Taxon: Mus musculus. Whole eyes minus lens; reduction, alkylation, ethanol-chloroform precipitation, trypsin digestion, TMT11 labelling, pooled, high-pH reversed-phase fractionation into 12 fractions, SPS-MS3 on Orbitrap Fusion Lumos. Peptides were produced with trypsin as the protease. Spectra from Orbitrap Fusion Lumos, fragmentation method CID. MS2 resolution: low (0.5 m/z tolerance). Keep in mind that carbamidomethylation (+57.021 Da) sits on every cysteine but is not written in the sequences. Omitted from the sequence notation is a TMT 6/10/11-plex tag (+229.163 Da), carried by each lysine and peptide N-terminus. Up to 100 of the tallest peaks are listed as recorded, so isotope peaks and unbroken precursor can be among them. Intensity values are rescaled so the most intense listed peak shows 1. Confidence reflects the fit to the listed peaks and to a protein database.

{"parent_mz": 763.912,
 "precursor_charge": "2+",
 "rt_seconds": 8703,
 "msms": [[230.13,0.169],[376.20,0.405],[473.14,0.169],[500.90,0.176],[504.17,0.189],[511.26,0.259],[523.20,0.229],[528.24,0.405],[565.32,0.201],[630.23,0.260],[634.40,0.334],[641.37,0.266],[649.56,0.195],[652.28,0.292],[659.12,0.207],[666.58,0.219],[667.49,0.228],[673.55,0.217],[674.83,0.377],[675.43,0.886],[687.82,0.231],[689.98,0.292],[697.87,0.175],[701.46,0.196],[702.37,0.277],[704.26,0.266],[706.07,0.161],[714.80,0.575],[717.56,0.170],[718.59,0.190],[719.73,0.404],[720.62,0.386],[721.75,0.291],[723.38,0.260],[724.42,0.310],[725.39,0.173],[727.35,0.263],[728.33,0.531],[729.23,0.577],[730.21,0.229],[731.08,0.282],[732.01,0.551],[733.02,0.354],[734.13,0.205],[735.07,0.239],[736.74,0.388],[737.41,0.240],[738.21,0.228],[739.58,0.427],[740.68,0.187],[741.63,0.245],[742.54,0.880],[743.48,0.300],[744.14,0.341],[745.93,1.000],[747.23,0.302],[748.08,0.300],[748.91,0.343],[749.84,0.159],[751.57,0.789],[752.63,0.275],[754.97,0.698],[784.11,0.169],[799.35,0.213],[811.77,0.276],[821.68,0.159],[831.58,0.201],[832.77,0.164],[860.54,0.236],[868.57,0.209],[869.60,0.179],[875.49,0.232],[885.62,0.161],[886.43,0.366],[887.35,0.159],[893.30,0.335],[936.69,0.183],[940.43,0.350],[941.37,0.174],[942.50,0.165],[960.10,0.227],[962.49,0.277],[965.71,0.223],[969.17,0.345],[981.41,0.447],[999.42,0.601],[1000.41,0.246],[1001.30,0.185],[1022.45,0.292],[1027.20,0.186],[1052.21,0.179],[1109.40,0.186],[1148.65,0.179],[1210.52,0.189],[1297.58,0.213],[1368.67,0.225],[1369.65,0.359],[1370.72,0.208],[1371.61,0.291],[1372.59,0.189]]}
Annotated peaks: 528.24: y4; 641.37: y5; 728.33: y6; 875.49: y7; 962.49: y8; 1109.40: y9; 1210.52: y10; 565.32: b3; 652.28: b4; 799.35: b5; 886.43: b6; 999.42: b7; 511.26: y4-NH3; 634.40: b4-H2O; 754.97: p-H2O++; 887.35: b6 isotope; 1000.41: b7 isotope
Candidate peptides:
#1 STFSFSLPQQR | 90%
Calculated monoisotopic mass: 1525.8092 Da | Bond coverage: 7 of 10 | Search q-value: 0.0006 | Organism: Mus musculus